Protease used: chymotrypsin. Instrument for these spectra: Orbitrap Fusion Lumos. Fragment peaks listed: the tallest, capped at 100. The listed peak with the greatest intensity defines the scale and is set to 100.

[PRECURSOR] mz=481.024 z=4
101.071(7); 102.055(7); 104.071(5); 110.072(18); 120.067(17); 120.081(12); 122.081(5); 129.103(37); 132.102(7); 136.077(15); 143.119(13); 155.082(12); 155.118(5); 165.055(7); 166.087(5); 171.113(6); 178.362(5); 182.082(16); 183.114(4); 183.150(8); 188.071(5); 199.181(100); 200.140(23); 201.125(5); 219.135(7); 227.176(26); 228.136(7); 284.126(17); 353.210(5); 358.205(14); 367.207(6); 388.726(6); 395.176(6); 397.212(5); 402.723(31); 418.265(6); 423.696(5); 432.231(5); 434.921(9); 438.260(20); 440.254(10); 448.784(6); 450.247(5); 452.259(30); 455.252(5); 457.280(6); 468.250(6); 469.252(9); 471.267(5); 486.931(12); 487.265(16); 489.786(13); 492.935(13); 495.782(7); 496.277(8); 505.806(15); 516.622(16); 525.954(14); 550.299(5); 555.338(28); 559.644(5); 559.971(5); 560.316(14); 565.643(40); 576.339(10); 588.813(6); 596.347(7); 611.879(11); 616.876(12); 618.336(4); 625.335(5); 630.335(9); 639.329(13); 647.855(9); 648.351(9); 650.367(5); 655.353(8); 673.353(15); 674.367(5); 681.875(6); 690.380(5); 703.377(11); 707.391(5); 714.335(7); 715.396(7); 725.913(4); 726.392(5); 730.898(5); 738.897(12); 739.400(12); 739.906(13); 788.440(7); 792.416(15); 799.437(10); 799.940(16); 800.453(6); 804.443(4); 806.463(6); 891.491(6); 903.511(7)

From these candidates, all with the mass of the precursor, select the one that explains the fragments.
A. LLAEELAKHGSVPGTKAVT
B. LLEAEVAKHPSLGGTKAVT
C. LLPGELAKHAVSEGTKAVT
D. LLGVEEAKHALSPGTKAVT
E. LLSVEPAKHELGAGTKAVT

The answer is C.

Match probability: 99%
Ion assignments: a2 (199.181); y17 3+ (565.643); b2 (227.176); imm H (110.072); y1 (120.067); internal-PGE (284.126); y16 2+ 13C (799.940); y8 (792.416); y16 2+ (799.437); y6 (576.339); y1-H2O (102.055); y2 (219.135); internal-PGELAK (596.347); y4 (418.265); y9 (891.491); internal-PGELA (468.250); internal-LPGE (397.212); y14 3+ (471.267); y2-H2O (201.125); y11 2+ (550.299)